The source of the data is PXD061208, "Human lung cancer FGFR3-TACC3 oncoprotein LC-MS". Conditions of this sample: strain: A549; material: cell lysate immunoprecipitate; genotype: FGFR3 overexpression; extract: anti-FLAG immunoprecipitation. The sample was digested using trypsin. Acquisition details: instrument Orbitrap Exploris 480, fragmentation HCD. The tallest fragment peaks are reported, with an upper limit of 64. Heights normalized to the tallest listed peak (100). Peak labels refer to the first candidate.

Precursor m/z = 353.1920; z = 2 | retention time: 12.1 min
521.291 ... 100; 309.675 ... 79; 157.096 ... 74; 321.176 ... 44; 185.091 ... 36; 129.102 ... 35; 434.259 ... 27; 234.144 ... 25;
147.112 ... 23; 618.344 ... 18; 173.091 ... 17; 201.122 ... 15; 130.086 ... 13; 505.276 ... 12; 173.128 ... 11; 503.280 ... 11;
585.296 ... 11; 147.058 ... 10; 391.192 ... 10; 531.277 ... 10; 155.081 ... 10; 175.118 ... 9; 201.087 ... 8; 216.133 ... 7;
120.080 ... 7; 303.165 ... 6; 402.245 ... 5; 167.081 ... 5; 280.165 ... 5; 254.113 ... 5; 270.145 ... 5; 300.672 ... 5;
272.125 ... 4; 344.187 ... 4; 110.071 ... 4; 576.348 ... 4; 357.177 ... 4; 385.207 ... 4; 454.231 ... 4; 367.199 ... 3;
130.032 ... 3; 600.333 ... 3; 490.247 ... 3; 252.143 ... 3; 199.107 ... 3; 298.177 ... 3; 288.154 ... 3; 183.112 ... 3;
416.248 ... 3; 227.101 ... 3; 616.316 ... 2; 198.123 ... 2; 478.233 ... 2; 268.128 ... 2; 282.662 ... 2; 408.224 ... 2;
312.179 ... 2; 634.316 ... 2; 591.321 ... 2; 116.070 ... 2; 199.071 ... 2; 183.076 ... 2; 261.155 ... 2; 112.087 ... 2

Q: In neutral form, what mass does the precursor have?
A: 704.369 Da = 2 × (m/z − 1.00728).

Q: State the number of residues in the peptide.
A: The peptide is 7 residues long.

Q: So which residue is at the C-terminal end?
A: Lysine, i.e. K.

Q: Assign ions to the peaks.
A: y1 +K = 147.112 | y2 +S = 234.144 | y3 +S = 321.176 | y4 +L = 434.259 | y5 +S = 521.291 | y6 +P = 618.344 | y6 2+ = 309.675 | b2 +SP = 185.091 | b3 +S = 272.125 | b4 +L = 385.207 | y1-H2O = 129.102 | y1-NH3 = 130.086 | y2-H2O = 216.133 | y3-H2O = 303.165 | y4-H2O = 416.248 | y5-H2O = 503.280 | y5-H2O 2+ = 252.143 | y6-H2O = 600.333 | y6-H2O 2+ = 300.672 | b2-H2O = 167.081 | b3-H2O = 254.113 | b4-H2O = 367.199 | b5-H2O = 454.231 | a2 = 157.096 | precursor-H2O 2+ = 344.187 | SL-CO internal = 173.128 | SL-H2O internal = 183.112 | SL internal = 201.122 | SLS-H2O internal = 270.145 | PSL-H2O internal = 280.165 | SLS internal = 288.154 | PSL internal = 298.177

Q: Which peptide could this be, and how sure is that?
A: SPSLSSK 0.99